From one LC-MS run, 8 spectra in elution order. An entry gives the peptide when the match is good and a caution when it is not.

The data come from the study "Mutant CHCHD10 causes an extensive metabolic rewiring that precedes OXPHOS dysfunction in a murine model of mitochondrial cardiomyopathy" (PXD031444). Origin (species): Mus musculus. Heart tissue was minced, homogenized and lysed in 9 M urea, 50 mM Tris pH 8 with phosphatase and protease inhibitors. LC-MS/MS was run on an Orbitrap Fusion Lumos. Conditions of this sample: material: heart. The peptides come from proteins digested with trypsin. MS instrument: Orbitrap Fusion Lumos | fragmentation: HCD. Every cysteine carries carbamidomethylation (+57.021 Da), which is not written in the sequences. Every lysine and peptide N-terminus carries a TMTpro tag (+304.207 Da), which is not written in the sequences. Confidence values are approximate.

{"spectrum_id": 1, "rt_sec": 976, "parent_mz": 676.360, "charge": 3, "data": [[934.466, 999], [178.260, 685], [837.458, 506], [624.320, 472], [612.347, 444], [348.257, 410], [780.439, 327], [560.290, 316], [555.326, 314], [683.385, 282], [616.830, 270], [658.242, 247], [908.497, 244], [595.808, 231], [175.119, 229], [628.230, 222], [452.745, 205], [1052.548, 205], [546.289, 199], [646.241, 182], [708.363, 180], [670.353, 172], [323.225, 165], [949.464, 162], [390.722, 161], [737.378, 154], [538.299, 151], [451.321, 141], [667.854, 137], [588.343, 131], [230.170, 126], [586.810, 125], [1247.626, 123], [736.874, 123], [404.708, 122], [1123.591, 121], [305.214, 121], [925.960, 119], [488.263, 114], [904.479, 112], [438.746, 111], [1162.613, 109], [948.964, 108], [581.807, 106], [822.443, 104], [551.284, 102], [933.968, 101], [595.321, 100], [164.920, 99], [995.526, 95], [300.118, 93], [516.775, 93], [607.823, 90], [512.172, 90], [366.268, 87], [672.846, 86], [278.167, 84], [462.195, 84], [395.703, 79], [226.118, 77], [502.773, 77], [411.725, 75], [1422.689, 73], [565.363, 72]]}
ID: RGSP(+15.99)GEAGSAGPAGPP(+15.99)GLR (0.65); alternatively other (0.35)
Explained peaks:
* 837.46 = y9
* 624.32 = b11^2+
* 612.35 = y6
* 780.44 = y8
* 560.29 = b9^2+
* 555.33 = y5
* 683.39 = y7
* 908.50 = y10
* 595.81 = b10^2+
* 175.12 = y1
* 452.75 = b6^2+
* 1052.55 = y12
* 708.36 = b13^2+
* 670.35 = prec-18^3+
* 390.72 = y8^2+
* 737.38 = b14^2+ M+1
* 538.30 = y5-17
* 588.34 = b3-17
* 1247.63 = b11
* 736.87 = b14^2+
* 1123.59 = y13
* 305.21 = intact tag
* 488.26 = b7^2+
* 904.48 = b6
* 551.28 = b9-18^2+
* 595.32 = y6-17
* 995.53 = y11
* 300.12 = internal P(+15.99)GE
* 516.78 = b8^2+
* 672.85 = b12^2+
* 278.17 = y5^2+
* 226.12 = internal AGP
* 1422.69 = y16

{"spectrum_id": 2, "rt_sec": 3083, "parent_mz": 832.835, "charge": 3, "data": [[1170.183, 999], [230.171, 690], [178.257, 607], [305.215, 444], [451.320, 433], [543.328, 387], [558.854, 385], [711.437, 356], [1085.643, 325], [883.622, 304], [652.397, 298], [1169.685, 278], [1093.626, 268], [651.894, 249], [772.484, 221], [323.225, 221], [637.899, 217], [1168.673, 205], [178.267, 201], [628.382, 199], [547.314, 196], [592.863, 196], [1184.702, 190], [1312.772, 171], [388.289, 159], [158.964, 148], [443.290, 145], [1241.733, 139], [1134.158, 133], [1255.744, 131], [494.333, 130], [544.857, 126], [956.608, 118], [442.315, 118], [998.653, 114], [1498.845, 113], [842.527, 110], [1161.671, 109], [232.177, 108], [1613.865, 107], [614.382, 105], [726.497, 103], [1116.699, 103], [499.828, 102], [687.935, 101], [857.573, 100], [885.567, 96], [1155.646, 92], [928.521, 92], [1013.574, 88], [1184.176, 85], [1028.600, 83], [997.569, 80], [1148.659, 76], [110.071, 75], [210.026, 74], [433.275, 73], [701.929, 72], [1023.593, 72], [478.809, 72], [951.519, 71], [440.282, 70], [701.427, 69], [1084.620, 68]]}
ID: KIHEWVPPSTPYK isolated at M+2 (0.90)
Residues whose order the peaks leave open: K1-H3, P7-T10
Explained peaks:
* 305.22 = intact tag
* 451.32 = y1
* 558.85 = b4^2+
* 711.44 = y3
* 652.40 = b5^2+ M+1
* 1093.63 = y7
* 651.89 = b5^2+
* 547.31 = y7^2+
* 494.33 = b3^2+
* 614.38 = y2
* 1116.70 = b4
* 1013.57 = b12-18^2+
* 110.07 = H immonium
* 701.93 = b6^2+ M+1
* 701.43 = b6^2+

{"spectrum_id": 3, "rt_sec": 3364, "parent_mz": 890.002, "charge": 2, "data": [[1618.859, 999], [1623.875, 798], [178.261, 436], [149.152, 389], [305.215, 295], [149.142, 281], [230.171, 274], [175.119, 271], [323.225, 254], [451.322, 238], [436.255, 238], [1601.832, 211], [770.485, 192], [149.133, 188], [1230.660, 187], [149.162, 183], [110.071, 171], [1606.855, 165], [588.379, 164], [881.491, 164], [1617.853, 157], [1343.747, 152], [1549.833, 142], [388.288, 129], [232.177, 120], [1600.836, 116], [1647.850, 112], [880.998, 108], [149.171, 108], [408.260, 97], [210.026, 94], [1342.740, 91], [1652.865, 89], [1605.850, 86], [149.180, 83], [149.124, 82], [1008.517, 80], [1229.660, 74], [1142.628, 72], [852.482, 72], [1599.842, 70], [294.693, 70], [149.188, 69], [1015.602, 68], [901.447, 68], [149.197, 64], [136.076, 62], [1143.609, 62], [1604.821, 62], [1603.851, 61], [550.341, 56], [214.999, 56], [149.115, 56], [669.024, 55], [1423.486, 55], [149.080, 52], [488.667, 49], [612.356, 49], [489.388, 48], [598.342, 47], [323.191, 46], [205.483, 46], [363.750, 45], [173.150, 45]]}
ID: MLSGWEYKR isolated at M+1 (0.75); alternatively other (0.25)
Explained peaks:
* 305.22 = intact tag
* 175.12 = y1
* 436.26 = b1
* 770.49 = y3
* 1230.66 = y7 M+1
* 1343.75 = y8 M+1
* 408.26 = a1
* 1342.74 = y8
* 1008.52 = b6
* 1229.66 = y7
* 1142.63 = y6
* 136.08 = Y immonium

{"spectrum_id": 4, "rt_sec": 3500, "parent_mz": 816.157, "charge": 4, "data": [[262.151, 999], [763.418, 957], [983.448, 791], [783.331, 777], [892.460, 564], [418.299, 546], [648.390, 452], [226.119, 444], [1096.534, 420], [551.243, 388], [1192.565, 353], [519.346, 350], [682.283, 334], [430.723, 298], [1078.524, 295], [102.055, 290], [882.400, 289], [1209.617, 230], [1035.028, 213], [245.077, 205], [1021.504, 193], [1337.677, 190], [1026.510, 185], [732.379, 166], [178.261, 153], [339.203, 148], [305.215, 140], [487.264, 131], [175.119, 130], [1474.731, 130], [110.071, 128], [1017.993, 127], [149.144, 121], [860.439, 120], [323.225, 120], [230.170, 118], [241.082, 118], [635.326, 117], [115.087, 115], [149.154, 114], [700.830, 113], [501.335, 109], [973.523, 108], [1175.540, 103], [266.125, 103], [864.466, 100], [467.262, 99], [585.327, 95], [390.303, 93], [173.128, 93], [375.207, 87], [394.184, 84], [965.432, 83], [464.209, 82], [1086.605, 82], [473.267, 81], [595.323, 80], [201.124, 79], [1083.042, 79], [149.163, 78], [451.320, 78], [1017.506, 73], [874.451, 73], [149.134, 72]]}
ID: LTEDEEGNPQLQQHQLITVTMSSDSR isolated at M+1 (0.99)
Residues whose order the peaks leave open: P9-Q13, S23-D24
Explained peaks:
* 262.15 = y2
* 763.42 = b4
* 983.45 = y9
* 783.33 = y7
* 892.46 = b5
* 418.30 = b1
* 648.39 = b3
* 226.12 = internal PQ
* 1096.53 = y10
* 551.24 = y5
* 1192.57 = b8
* 519.35 = b2
* 682.28 = y6
* 1078.52 = b7
* 102.06 = E immonium
* 882.40 = y8
* 1209.62 = y11
* 1035.03 = y18^2+
* 245.08 = internal ED
* 1021.50 = b6
* 1337.68 = y12
* 1026.51 = b15^2+
* 732.38 = internal PQLQQH
* 339.20 = internal PQL
* 305.22 = intact tag
* 175.12 = y1
* 1474.73 = y13
* 110.07 = H immonium
* 1017.99 = b15-17^2+
* 501.34 = b2-18
* 1175.54 = b8-17
* 266.13 = internal QH
* 864.47 = a5
* 467.26 = internal PQLQ
* 390.30 = a1
* 173.13 = internal TV-28
* 394.18 = internal QQH
* 965.43 = y9-18
* 464.21 = y4
* 595.32 = internal PQLQQ
* 201.12 = internal TV
* 1083.04 = b16^2+
* 1017.51 = b15-18^2+
* 874.45 = b5-18

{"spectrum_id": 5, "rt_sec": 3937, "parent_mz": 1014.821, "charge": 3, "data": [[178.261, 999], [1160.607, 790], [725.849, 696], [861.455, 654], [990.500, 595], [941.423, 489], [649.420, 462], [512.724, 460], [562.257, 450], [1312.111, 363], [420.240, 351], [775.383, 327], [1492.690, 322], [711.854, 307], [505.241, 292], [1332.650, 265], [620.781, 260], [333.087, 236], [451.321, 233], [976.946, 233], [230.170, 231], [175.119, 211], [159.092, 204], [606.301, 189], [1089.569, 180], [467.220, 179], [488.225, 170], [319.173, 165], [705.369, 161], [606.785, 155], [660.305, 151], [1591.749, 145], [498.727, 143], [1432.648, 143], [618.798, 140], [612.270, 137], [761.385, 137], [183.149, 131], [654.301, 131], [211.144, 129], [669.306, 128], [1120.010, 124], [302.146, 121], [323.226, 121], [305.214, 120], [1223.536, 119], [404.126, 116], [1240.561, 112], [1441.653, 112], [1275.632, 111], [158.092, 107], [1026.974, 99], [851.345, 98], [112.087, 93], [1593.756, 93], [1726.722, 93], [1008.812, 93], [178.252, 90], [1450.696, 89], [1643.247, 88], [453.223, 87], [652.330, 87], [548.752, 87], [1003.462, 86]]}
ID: DTCRGDSGSPLVCGDAVEGVVTWGSR isolated at M+1 (0.99)
Residues whose order the peaks leave open: T2-D6, G8-S9, G19-V20, T22-W23, G24-S25
Explained peaks:
* 1160.61 = y11
* 725.85 = b11^2+
* 861.46 = y8
* 990.50 = y9
* 941.42 = b15^2+
* 420.24 = b1
* 775.38 = b12^2+
* 1492.69 = y14
* 505.24 = b6^2+
* 1332.65 = y13
* 620.78 = b9^2+
* 333.09 = internal CGD
* 976.95 = b16^2+
* 175.12 = y1
* 159.09 = W immonium
* 606.30 = y5
* 1089.57 = y10
* 488.23 = y4-17
* 319.17 = y3
* 705.37 = y6
* 660.31 = b10-18^2+
* 1591.75 = y15
* 612.27 = b9-17^2+
* 183.15 = internal PL-28
* 211.14 = internal PL
* 669.31 = b10^2+
* 302.15 = y3-17
* 305.21 = intact tag
* 1223.54 = b9-17
* 404.13 = internal CGDA
* 1240.56 = b9
* 1275.63 = y12
* 158.09 = y1-17
* 112.09 = R-17 immonium
* 1008.81 = prec-17^3+
* 1450.70 = b11
* 548.75 = b7^2+

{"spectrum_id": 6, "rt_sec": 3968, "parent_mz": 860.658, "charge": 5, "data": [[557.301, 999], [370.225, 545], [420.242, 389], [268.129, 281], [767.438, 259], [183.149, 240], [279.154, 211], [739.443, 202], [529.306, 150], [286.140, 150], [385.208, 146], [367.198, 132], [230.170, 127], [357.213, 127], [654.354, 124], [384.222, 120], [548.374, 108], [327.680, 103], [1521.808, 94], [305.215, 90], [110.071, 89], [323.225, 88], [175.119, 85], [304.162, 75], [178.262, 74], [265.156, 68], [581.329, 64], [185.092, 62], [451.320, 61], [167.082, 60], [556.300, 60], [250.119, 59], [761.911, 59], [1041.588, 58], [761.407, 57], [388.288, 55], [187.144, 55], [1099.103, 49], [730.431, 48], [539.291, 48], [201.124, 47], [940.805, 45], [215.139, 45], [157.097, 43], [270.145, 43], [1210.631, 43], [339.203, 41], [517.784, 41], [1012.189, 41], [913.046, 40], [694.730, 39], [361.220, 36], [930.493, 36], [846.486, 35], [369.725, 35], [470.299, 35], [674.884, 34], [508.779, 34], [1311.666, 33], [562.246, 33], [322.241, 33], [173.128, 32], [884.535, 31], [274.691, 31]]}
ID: DHPIPSTVITISEEYDDKQPLTSKEEEER isolated at M+1 (0.99)
Residues whose order the peaks leave open: P5-I9, T10-I11, S12-D16, K18-Q19, P20-L21, S23-E25
Explained peaks:
* 557.30 = b2
* 420.24 = b1
* 268.13 = internal PST-18
* 767.44 = b4
* 279.15 = b2^2+
* 739.44 = a4
* 529.31 = a2
* 286.14 = internal PST
* 385.21 = internal PSTV
* 654.35 = b3
* 384.22 = b4^2+
* 327.68 = b3^2+
* 1521.81 = y10
* 305.22 = intact tag
* 110.07 = H immonium
* 175.12 = y1
* 304.16 = y2
* 185.09 = internal PS
* 167.08 = internal PS-18
* 761.91 = y10^2+ M+1
* 1041.59 = y12^2+
* 761.41 = y10^2+
* 187.14 = internal IT-28
* 1099.10 = y13^2+
* 539.29 = b2-18
* 201.12 = internal TV
* 940.81 = y18^3+
* 215.14 = internal IT
* 157.10 = internal PS-28
* 270.15 = b2-18^2+
* 1210.63 = y7
* 339.20 = internal QPL
* 517.78 = b7-18^2+
* 1012.19 = y20^3+
* 694.73 = y12^3+
* 846.49 = b5-18
* 1311.67 = y8
* 562.25 = y4
* 173.13 = internal TV-28

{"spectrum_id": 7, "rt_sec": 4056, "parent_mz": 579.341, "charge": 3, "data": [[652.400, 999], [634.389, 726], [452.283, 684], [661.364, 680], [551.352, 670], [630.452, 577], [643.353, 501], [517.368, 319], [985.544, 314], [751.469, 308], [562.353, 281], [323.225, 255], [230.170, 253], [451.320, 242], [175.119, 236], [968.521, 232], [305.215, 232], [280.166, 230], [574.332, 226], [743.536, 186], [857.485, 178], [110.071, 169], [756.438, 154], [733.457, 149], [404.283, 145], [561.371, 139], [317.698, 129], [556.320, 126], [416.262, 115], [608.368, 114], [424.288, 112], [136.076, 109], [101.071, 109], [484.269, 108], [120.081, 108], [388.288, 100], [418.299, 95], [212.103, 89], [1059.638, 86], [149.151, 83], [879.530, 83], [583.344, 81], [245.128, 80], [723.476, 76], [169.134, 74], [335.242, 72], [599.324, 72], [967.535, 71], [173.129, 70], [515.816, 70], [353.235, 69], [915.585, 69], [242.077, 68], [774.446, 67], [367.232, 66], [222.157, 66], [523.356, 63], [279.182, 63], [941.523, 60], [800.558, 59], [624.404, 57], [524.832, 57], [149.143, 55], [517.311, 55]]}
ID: no peptide assigned

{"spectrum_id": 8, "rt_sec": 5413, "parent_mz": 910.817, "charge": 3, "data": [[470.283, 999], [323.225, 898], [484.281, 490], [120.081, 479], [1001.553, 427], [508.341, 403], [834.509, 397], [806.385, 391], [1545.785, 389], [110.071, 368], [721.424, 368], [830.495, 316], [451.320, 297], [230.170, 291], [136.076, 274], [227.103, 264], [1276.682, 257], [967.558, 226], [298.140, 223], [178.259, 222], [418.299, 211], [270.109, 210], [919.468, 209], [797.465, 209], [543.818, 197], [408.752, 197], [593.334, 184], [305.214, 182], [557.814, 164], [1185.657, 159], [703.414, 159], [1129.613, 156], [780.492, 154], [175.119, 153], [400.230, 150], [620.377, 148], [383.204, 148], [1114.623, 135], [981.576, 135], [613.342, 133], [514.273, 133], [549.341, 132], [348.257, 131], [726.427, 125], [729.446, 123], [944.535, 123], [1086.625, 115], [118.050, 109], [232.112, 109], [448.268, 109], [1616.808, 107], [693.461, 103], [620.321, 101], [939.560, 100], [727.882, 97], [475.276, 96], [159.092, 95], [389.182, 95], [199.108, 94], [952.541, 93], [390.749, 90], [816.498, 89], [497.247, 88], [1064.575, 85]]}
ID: Q(-17.03)LISTHFAPGDFQGFALVNPQR (0.65); alternatively LQ(-17.03)ISTHFAPGDFQGFALVNPQR (0.05); alternatively other (0.30)
Two adjacent residues could be the other way round.
Explained peaks for the first candidate:
* 484.28 = b6^2+
* 120.08 = F immonium
* 1001.55 = y9
* 1545.79 = y14
* 110.07 = H immonium
* 830.50 = b5
* 1276.68 = y11
* 967.56 = b6
* 270.11 = internal PGD
* 797.47 = y7
* 593.33 = b8^2+
* 305.21 = intact tag
* 557.81 = b7^2+
* 1185.66 = b8
* 1129.61 = y10
* 175.12 = y1
* 400.23 = y3
* 383.20 = y3-17
* 1114.62 = b7
* 613.34 = y5
* 514.27 = y4
* 726.43 = y6
* 729.45 = b4
* 944.54 = y8
* 1086.63 = a7
* 1616.81 = y15
* 939.56 = a6
* 727.88 = b11^2+
* 475.28 = b6-18^2+
* 497.25 = y4-17